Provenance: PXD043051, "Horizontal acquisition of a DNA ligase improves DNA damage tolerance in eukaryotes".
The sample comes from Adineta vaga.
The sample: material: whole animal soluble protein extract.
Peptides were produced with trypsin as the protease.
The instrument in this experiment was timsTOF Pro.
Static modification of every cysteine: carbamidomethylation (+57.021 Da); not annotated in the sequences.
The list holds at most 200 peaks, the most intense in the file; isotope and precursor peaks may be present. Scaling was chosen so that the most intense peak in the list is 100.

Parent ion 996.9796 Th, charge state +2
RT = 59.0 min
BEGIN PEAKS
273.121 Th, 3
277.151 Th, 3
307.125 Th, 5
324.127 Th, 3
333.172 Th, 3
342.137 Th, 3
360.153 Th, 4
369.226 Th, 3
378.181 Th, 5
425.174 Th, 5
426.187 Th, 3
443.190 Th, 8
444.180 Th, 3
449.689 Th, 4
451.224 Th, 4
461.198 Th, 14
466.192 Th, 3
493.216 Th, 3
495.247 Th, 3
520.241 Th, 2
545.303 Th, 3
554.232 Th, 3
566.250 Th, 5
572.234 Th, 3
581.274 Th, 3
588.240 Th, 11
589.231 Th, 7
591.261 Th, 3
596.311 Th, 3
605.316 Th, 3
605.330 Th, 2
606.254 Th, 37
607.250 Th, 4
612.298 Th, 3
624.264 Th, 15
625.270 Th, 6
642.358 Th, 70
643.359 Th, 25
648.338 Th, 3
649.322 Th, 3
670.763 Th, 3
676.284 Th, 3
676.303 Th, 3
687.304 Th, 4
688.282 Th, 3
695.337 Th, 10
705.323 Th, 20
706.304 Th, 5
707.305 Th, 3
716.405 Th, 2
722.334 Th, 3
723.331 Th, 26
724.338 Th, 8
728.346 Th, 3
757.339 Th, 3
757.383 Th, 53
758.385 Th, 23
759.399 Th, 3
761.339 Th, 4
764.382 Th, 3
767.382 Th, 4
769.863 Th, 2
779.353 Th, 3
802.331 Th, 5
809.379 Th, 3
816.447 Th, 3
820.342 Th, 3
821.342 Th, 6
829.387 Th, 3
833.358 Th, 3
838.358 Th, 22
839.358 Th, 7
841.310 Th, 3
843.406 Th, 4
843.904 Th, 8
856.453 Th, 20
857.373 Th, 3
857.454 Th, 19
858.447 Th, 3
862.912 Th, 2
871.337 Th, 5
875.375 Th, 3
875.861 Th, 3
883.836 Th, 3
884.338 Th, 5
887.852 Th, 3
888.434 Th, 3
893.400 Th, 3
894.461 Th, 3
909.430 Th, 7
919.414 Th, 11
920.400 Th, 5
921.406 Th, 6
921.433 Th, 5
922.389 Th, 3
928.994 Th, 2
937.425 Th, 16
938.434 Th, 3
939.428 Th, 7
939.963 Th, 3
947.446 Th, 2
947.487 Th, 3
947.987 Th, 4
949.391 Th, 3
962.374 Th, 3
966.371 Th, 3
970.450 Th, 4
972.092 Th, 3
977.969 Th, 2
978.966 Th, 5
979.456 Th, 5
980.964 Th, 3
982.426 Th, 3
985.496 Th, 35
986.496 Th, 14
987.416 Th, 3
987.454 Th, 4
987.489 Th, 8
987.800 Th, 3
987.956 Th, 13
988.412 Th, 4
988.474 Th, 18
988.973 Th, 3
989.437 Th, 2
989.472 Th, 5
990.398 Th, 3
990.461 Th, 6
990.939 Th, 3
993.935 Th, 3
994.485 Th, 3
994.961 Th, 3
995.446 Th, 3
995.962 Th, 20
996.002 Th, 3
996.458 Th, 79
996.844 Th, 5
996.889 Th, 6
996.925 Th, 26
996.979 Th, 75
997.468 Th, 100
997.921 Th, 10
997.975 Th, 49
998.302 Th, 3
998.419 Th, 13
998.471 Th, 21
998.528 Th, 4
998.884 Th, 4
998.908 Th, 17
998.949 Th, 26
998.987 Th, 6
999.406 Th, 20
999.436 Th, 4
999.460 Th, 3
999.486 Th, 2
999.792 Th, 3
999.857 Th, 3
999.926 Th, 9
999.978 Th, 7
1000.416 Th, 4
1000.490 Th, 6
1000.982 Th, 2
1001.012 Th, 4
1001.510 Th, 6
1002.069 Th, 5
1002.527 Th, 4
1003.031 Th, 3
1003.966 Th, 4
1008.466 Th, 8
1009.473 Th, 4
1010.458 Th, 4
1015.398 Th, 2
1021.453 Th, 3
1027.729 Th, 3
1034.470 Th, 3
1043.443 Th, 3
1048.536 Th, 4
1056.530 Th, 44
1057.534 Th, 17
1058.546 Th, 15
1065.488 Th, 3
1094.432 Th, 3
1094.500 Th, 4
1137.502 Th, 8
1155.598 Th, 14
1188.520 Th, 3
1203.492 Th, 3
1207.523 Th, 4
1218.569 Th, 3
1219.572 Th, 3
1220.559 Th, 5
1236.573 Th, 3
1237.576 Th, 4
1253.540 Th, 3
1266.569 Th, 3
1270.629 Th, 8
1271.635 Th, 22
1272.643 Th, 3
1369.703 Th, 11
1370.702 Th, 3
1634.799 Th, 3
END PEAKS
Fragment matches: y4 545.303, y5 +P 642.358, y6 +D 757.383, y7 +V 856.453, y8 +E 985.496, y9 +A 1056.530, y10 +V 1155.598, y11 +D 1270.629, y12 +V 1369.703, b3 +SAN 273.121, b4 +S 360.153, b5 +T 461.198, b6 +Y 624.264, b7 +V 723.331, b8 +D 838.358, b9 +V 937.425, b10 +A 1008.466, b11 +E 1137.502, b12 +V 1236.573, y16-NH3++ 909.430, b4-H2O 342.137, b5-H2O 443.190, b6-H2O 606.254, b7-H2O 705.323, b7-NH3 706.304, b8-H2O 820.342, b9-H2O 919.414, b9-NH3 920.400, b10-H2O 990.461, b12-H2O 1218.569, a7 695.337, p-NH3++ 988.474, p++ 996.979, NSTY internal 466.192, b6 13C 625.270, y5 13C 643.359, b7-NH3 13C 707.305, b7 13C 724.338, y6 13C 758.385, b8 13C 839.358, y7 13C 857.454, b9-NH3 13C 921.406, b9 13C 938.434, y8 13C 986.496, p-NH3++ 13C 988.973, p-NH3++ 13C2 989.472, b10 13C 1009.473, y9 13C 1057.534, y9 13C2 1058.546, b12-H2O 13C 1219.572, b12 13C 1237.576, y12 13C 1370.702
Best match: SANSTYVDVAEVDPEQIR - 0.99
Molecular formula: C84H133N23O33 | Intensity explained: 46% | Bond coverage: 12 of 17 | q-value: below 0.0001 | Order not fixed by the main ion series: S1-N3, E15-R18